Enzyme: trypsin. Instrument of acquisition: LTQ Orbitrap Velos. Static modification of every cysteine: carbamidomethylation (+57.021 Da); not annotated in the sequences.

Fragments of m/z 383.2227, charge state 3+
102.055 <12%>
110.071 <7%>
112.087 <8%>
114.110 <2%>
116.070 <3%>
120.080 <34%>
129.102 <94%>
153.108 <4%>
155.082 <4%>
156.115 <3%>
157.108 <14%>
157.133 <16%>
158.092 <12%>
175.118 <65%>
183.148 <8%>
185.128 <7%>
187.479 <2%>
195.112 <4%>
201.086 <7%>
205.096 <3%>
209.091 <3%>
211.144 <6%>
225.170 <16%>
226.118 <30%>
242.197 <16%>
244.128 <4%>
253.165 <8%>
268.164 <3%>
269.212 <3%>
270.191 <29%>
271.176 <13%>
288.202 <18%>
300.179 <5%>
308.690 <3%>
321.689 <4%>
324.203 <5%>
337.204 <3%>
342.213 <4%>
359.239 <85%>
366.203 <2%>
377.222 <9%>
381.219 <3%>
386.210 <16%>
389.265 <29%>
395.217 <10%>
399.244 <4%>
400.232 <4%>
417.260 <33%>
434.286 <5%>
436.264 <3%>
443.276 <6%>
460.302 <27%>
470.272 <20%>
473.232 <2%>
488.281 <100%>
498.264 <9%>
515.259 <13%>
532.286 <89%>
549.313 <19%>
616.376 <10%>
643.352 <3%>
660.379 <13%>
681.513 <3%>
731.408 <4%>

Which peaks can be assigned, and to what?
102.055: imm E | 112.087: imm R-NH3 | 120.080: imm F | 157.108: y1-H2O | 157.133: int AI-CO | 158.092: y1-NH3 | 175.118: y1 | 185.128: int AI | 201.086: int EA | 242.197: a2 | 244.128: int DK | 253.165: b2-NH3 | 270.191: b2 | 271.176: y2-NH3 | 288.202: y2 | 300.179: y5-NH3 2+ | 308.690: y5 2+ | 321.689: b5-H2O 2+ | 342.213: y3-NH3 | 359.239: y3 | 366.203: y6 2+ | 377.222: prec-H2O 3+ | 386.210: b6-H2O 2+ | 389.265: a3 | 395.217: b6 2+ | 399.244: b3-H2O | 400.232: b3-NH3 | 417.260: b3 | 470.272: y4-H2O | 488.281: y4 | 515.259: b4-NH3 | 532.286: b4 | 616.376: y5 | 643.352: b5-NH3 | 660.379: b5 | 731.408: y6

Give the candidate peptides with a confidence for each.
RLFDKEAIR (prob. 99%)

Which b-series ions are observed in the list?
b2, b3, b4, b5 and b6.